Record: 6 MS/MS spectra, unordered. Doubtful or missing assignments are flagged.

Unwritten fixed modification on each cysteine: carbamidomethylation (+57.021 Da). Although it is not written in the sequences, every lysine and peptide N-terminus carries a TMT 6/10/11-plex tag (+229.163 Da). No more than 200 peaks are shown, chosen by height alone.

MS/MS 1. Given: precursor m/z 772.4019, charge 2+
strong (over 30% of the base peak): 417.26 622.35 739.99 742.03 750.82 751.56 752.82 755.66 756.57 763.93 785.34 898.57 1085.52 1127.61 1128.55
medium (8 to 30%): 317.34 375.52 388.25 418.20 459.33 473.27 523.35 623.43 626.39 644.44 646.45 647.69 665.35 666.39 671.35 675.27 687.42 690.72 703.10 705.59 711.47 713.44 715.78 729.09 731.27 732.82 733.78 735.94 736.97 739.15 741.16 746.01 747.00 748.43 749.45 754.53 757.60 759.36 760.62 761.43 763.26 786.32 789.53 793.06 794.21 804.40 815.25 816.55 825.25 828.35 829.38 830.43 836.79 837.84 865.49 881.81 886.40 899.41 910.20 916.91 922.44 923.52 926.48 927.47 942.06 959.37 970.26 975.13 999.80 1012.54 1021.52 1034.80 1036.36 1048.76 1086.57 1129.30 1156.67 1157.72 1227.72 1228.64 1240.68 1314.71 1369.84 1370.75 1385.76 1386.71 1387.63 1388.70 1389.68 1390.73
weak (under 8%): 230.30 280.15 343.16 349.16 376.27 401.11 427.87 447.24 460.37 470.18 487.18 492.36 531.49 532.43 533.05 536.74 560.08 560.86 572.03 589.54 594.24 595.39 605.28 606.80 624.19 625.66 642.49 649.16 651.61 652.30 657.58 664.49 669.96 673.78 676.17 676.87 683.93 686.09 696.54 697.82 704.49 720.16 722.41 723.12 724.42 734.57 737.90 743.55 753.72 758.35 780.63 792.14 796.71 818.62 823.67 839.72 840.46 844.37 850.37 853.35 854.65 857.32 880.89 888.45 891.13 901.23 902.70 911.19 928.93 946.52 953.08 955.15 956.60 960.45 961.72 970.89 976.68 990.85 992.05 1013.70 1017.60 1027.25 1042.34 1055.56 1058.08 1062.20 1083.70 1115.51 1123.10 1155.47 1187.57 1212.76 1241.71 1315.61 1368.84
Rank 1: SAAYYLNDLER
Assignment confidence: very high, 99%
Order not shown by the fragments: E10-R11
What each peak is: 417.26 y3 +LER; 532.43 y4 +D; 646.45 y5 +N; 759.36 y6 +L; 922.44 y7 +Y; 1085.52 y8 +Y; 1156.67 y9 +A; 1227.72 y10 +A; 317.34 b1 +S; 388.25 b2 +A; 459.33 b3 +A; 622.35 b4 +Y; 785.34 b5 +Y; 898.57 b6 +L; 1012.54 b7 +N; 1127.61 b8 +D; 1240.68 b9 +L; 418.20 y3 iso1; 623.43 b4 iso1; 786.32 b5 iso1; 899.41 b6 iso1; 1013.70 b7 iso1; 1086.57 y8 iso1; 1128.55 b8 iso1; 1157.72 y9 iso1; 1228.64 y10 iso1; 1241.71 b9 iso1

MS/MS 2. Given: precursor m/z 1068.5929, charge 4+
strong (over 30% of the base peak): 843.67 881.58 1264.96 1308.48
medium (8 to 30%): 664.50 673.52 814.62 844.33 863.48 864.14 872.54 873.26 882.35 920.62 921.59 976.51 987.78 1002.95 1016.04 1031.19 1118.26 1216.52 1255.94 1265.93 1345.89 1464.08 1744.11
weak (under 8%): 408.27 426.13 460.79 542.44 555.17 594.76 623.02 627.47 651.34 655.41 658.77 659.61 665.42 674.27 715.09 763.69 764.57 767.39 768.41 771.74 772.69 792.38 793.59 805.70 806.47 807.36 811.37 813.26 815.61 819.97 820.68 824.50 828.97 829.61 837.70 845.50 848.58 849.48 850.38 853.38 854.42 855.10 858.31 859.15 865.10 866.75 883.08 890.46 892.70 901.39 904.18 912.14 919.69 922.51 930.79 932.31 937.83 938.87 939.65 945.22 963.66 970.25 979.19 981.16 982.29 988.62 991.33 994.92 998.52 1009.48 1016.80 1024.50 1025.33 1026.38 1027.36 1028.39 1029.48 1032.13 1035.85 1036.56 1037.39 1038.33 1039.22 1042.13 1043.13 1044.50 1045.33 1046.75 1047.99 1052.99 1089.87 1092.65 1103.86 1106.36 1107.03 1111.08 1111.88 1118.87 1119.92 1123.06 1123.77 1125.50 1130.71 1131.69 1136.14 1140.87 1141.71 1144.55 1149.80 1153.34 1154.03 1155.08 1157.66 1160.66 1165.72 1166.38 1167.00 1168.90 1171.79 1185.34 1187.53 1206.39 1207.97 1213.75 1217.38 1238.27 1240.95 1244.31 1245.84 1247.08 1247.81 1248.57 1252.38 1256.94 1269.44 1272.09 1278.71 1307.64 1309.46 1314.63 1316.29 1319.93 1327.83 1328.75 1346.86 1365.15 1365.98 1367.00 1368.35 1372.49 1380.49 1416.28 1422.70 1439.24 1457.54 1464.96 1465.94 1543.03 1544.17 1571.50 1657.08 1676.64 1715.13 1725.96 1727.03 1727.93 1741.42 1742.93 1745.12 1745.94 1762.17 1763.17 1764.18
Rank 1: SPQLHGAPLGGTPTLSPPLCSPN(deam)GYLGSLKPGVQGK
Assignment confidence: high, 95%
Order not shown by the fragments: S1-L4, H5-G6, P8-L9, G10-T12, P13-L15, P18-C20, P22-N23, G24-L29, P31-K36
What each peak is: 814.62 y6; 1171.79 y7 +K; 1762.17 y13; 881.58 y13++; 987.78 y15++ +PN(deam); 1031.19 y16++ +S; 1216.52 y19++ +PLC; 1264.96 y20++ +P; 843.67 y20+++; 1308.48 y21++ +S; 1464.08 y24++ +PTL; 976.51 y24+++; 1571.50 y27++ +GGT; 1676.64 y29++ +PL; 1118.26 y29+++; 655.41 b4; 849.48 b6 +HG; 920.62 b7 +A; 1345.89 b12; 673.52 b12++; 1106.36 b20++; 1149.80 b21++ +S; 1327.83 b12-H2O; 664.50 b12-H2O++; 872.54 b16++ or y21+++; 1255.94 b23++ or y20-H2O++; 1744.11 b16 or y13-H2O; 815.61 y6 iso1; 850.38 b6 iso1; 921.59 b7 iso1; 1328.75 b12-H2O iso1; 1346.86 b12 iso1; 1763.17 y13 iso1

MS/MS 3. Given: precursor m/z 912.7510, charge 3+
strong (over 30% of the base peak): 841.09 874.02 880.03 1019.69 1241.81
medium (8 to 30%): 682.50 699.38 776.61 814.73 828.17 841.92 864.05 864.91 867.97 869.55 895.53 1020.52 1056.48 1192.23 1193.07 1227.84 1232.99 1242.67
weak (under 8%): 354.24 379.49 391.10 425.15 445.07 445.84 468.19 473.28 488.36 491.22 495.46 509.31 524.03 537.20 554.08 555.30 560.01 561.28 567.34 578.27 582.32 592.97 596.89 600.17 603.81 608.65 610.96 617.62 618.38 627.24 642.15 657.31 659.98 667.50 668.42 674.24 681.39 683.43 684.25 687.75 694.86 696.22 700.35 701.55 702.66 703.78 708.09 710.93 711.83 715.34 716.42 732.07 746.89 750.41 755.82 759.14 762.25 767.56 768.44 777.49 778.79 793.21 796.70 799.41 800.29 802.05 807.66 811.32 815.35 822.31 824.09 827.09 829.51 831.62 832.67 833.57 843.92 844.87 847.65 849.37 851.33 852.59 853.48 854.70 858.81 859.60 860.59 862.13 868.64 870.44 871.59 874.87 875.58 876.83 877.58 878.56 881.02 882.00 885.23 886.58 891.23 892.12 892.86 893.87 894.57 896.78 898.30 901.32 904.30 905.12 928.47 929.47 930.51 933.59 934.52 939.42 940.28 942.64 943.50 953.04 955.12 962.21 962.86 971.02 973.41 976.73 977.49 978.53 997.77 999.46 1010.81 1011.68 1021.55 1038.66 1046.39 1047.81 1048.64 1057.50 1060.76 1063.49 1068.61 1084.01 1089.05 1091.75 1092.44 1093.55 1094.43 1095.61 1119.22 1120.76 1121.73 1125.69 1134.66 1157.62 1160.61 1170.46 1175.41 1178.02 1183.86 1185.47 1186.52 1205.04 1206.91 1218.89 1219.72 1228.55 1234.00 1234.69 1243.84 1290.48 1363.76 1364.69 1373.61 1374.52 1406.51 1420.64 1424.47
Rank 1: SSRPSSSQSTEGMEGAGGN(deam)GSSNVHV
Assignment confidence: high, 95%
Order not shown by the fragments: S1-P4, S5-T10, G12-M13, G17-N19, G20-N23
What each peak is: 699.38 y7; 928.47 y10 +GGN(deam); 1056.48 y12 +GA; 1373.61 y15 +GME; 657.31 b4; 1234.69 b10; 1363.76 b11 +E; 682.50 b11++; 776.61 b13++ +GM; 841.09 b14++ +E; 869.55 b15++ +G; 1019.69 b19++; 1192.23 b23++; 1241.81 b24++ +V; 874.02 b25+++ +H; 1232.99 b24-H2O++ or b24-NH3++; 700.35 y7 iso1; 1057.50 y12 iso1; 1364.69 b11 iso1; 1374.52 y15 iso1

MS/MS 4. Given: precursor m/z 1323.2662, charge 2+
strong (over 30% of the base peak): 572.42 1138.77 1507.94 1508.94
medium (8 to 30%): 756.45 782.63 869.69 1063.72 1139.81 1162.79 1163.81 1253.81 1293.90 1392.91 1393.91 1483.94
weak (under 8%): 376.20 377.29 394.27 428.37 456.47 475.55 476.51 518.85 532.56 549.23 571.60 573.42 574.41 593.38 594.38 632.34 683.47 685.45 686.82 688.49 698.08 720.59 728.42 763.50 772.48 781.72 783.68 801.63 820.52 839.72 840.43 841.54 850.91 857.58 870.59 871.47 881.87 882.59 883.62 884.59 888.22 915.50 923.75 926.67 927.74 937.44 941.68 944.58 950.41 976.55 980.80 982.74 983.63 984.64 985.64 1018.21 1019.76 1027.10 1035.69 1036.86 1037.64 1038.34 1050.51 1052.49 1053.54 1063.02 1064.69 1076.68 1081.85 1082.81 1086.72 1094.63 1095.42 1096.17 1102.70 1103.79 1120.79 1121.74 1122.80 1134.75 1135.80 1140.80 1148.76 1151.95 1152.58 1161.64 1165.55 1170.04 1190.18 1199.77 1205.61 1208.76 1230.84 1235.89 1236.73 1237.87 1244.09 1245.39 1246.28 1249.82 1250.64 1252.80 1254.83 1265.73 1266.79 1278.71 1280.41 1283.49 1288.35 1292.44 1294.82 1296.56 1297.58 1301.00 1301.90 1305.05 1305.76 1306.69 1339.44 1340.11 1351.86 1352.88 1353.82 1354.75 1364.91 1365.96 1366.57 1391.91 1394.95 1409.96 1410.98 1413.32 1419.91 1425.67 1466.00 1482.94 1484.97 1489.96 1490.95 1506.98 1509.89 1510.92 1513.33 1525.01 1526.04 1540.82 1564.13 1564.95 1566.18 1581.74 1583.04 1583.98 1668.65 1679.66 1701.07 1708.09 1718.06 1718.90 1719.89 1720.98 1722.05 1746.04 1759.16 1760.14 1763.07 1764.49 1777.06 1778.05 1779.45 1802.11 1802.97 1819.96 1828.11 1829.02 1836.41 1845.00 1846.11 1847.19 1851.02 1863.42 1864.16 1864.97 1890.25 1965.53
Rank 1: LLHYLGHVMVN(deam)GPTTPIPVK
Assignment confidence: very high, 99%
Order not shown by the fragments: L1-L2, P16-I17, P18-V19
What each peak is: 572.42 y3 +PVK; 782.63 y5 +PI; 883.62 y6 +T; 984.64 y7 +T; 1081.85 y8 +P; 1138.77 y9 +G; 1253.81 y10 +N(deam); 1352.88 y11 +V; 1483.94 y12 +M; 1583.04 y13 +V; 1777.06 y15 +GH; 1890.25 y16 +L; 456.47 b2 +LL; 593.38 b3 +H; 756.45 b4 +Y; 869.69 b5 +L; 926.67 b6 +G; 1063.72 b7 +H; 1162.79 b8 +V; 1293.90 b9 +M; 1392.91 b10 +V; 1507.94 b11 +N(deam); 1135.80 b19++; 1120.79 y9-H2O; 1235.89 y10-H2O; 1466.00 y12-H2O; 1846.11 b15-H2O; 1035.69 a7; 1364.91 a10; 573.42 y3 iso1; 594.38 b3 iso1; 783.68 y5 iso1; 870.59 b5 iso1; 884.59 y6 iso1; 927.74 b6 iso1; 985.64 y7 iso1; 1064.69 b7 iso1; 1082.81 y8 iso1; 1139.81 y9 iso1; 1163.81 b8 iso1; 1254.83 y10 iso1; 1294.82 b9 iso1; 1353.82 y11 iso1; 1393.91 b10 iso1; 1484.97 y12 iso1; 1508.94 b11 iso1; 1583.98 y13 iso1; 1778.05 y15 iso1; 1847.19 b15-H2O iso1

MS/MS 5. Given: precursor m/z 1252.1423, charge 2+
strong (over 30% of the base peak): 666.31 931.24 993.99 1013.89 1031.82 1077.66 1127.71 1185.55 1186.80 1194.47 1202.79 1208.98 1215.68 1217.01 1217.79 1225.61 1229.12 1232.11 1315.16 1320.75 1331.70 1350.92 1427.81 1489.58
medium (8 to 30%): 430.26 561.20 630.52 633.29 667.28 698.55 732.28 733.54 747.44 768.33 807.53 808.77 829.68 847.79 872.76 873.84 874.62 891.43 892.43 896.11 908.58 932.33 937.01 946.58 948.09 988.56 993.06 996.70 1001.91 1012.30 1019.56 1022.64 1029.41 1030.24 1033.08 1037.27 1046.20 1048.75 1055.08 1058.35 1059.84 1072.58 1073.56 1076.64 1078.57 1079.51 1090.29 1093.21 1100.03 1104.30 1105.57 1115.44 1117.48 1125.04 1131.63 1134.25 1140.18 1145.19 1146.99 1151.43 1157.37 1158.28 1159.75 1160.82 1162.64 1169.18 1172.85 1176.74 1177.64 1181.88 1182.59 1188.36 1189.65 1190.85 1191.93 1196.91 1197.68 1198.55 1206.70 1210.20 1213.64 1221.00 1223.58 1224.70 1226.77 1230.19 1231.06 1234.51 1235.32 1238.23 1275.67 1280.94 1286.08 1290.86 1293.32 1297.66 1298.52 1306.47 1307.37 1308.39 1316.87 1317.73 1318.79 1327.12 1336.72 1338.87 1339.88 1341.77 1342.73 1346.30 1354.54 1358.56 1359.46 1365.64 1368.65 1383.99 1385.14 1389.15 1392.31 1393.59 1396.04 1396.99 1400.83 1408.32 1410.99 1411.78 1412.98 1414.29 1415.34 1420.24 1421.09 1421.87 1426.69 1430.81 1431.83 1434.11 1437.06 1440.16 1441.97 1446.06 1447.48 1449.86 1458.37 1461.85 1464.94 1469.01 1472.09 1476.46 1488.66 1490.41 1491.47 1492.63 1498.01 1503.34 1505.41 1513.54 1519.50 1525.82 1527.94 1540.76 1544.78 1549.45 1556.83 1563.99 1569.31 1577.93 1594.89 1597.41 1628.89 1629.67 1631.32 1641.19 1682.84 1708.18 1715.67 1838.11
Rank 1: SLLSMLSDLQIYQDSFEQR with an M+1 precursor
Assignment confidence: very low, 35%
Runners-up: SLLSMLSDLQ(deam)IYQDSFEQR, very low, 5%
What each peak is (best match): 666.31 y5; 1072.58 y8 +YQD; 1185.55 y9 +I; 1426.69 y11 +LQ; 1628.89 y13 +SD; 430.26 b2 +SL; 630.52 b4 +LS; 874.62 b6 +ML; 1076.64 b8 +SD; 1189.65 b9 +L; 1430.81 b11 +QI; 667.28 y5 iso1; 1073.56 y8 iso1; 1431.83 b11 iso1

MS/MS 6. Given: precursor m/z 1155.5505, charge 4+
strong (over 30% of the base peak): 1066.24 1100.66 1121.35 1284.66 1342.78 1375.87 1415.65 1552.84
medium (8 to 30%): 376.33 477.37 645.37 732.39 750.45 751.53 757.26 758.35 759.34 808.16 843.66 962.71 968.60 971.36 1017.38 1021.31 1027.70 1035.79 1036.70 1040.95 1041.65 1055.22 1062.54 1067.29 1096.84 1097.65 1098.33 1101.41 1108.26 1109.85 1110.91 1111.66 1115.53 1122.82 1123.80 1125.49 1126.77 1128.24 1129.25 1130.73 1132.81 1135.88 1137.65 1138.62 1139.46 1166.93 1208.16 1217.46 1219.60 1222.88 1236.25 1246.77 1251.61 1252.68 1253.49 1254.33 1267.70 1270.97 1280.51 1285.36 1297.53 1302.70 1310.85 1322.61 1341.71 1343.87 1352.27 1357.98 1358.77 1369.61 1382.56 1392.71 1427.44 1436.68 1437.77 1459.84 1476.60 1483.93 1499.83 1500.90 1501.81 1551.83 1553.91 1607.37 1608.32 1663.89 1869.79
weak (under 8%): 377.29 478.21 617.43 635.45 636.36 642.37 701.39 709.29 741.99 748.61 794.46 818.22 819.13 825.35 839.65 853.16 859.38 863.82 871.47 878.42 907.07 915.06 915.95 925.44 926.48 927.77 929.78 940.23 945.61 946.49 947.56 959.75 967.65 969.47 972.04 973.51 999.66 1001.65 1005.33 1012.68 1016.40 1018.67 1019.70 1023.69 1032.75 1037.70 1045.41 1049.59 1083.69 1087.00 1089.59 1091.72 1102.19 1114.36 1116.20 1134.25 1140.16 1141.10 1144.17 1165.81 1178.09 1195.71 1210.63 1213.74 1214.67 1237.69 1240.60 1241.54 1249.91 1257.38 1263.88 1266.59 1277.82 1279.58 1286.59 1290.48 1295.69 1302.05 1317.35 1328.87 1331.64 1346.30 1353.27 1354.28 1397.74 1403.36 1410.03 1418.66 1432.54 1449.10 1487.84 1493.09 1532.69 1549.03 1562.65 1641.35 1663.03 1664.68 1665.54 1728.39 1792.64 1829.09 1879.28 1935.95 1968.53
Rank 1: LSDASDERGEPDLASGSDVN(deam)GSTESFEMVIEEATIDSATK
Assignment confidence: high, 90%
Order not shown by the fragments: L1-E10, P11-L13, S15-S17, D18-V19, G21-E24, S25-V29, A33-I35, S37-A38
What each peak is: 376.33 y1 +K; 477.37 y2 +T; 635.45 y4 +SA; 750.45 y5 +D; 1035.79 y8 +ATI; 1352.27 y23++; 645.37 b10++; 808.16 b13++ +PDL; 843.66 b14++ +A; 1066.24 b19++; 1123.80 b20++ +N(deam); 1310.85 b24++; 1607.37 b29++; 1663.89 b30++ +I; 617.43 y4-H2O; 732.39 y5-H2O; 1487.84 y12-H2O; 1369.61 b11-NH3; 478.21 y2 iso1

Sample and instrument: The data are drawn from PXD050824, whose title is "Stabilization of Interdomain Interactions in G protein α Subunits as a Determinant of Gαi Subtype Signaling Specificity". The specimen is from Homo sapiens. The protease here was trypsin. Mass spectrometer Orbitrap Fusion, fragmentation CID. The fragment scans are low resolution (about ±0.5 m/z).